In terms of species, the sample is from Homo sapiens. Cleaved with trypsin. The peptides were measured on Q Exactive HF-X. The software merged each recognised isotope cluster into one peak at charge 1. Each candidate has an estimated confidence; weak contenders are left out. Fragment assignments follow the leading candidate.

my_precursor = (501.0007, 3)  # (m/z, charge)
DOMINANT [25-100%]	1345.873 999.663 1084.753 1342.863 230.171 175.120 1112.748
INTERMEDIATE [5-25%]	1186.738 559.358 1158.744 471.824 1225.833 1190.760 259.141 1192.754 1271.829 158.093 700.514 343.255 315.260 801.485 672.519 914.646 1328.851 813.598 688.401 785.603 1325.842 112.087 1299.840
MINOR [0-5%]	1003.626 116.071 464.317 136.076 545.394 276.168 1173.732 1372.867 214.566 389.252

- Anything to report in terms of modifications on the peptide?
  Yes. Present: a TMT 6/10/11-plex tag on the N-terminus and a TMT 6/10/11-plex tag on K2.

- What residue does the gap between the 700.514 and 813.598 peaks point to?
  Measured gap 113.084 versus residue mass 113.084: a match to leucine or isoleucine (L/I).

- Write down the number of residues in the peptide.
  The peptide has 9 residues.

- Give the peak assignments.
  175.120	y1
276.168	y2
389.252	y3
559.358	y5
688.401	y6
801.485	y7
1158.744	y8
343.255	b1
700.514	b2
813.598	b3
471.824	b4²⁺
999.663	b5
1112.748	b6
1225.833	b7
158.093	y1-NH3
259.141	y2-NH3
315.260	a1
672.519	a2
785.603	a3
1084.753	a6
112.087	immonium R-NH3
230.171	whole tag

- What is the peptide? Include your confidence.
  (+229.16)-IK(+229.16)LEGIITR, very high

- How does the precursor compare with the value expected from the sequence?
  By calculation the m/z is 501.0008, which means an error of -0.1 ppm.

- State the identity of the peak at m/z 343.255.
  The peak at m/z 343.255 is assigned to b1, which represents the first residue (I), charge 1+.

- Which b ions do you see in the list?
  b1, b2, b3, b4, b5, b6 and b7.

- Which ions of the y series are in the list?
  y1, y2, y3, y5, y6, y7 and y8.